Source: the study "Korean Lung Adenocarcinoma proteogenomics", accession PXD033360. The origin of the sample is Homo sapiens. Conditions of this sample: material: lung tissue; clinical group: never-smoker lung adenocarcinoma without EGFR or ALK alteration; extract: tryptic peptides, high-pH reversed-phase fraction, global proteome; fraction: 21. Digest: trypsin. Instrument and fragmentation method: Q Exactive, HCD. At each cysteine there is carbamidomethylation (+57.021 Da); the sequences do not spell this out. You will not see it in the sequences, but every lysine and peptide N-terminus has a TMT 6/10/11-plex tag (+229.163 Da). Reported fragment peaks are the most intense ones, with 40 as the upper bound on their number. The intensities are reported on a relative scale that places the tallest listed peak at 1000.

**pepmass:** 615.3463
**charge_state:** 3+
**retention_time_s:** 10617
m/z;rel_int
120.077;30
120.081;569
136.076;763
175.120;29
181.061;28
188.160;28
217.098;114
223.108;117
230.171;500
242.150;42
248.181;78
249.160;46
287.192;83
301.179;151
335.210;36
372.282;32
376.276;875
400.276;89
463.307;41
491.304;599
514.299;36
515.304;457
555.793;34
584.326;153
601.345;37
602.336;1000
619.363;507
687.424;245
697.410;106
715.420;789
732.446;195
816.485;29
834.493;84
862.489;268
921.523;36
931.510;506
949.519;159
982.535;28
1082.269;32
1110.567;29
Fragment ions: 376.276 y1 +K, 491.304 y2 +D, 619.363 y3 +Q, 732.446 y4 +L, 982.535 y6 +SY, 287.192 b1 +G, 400.276 b2 +L, 515.304 b3 +D, 602.336 b4 +S, 715.420 b5 +L, 862.489 b6 +F, 949.519 b7 +S, 301.179 y3-H2O²⁺, 584.326 b4-H2O, 697.410 b5-H2O, 931.510 b7-H2O, 372.282 a2, 687.424 a5, 834.493 a6, 921.523 a7, 242.150 internal LQ, 120.081 F immonium, 136.076 Y immonium, 230.171 whole tag
Candidate: GLDSLFSYLQDK [99%]
Theoretical neutral mass: 1843.0133 Da | Share of listed intensity explained: 92% | Backbone bonds with an ion: 11 of 11 | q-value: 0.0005 | Source protein: Chromodomain Y-like protein 2 (CDYL2, Q8N8U2) | Protein positions: 491-502 | Observed mass: 1843.017 Da | Residues whose order the peaks leave open: none